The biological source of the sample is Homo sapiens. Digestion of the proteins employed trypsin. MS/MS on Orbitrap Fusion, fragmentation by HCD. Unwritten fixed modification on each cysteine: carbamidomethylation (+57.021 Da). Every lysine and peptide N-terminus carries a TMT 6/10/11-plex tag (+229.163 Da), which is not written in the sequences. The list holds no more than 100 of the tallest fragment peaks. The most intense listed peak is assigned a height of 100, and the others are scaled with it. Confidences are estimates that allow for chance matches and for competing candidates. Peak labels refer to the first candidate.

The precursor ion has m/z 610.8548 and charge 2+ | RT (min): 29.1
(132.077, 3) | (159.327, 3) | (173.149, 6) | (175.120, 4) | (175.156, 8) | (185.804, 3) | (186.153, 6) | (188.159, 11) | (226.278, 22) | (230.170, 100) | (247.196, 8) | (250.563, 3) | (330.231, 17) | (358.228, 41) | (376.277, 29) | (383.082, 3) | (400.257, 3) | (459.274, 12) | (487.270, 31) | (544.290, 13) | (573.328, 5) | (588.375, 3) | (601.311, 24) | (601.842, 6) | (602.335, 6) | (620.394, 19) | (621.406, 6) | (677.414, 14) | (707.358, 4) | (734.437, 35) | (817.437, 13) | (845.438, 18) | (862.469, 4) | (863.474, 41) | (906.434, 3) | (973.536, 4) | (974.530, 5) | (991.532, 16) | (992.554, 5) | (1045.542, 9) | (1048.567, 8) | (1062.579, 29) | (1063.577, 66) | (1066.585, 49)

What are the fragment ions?
230.17: whole tag, 330.23: a1, 358.23: b1, 376.28: y1, 459.27: a2, 487.27: b2, 544.29: b3, 601.31: b4, 601.84: precursor-H2O 2+, 602.34: precursor-NH3 2+, 620.39: y3, 677.41: y4, 734.44: y5, 817.44: a6, 845.44: b6, 863.47: y6

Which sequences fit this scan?
QEGGPFK
Match probability: 0.98
Could also be: -

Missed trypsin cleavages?
No site was missed.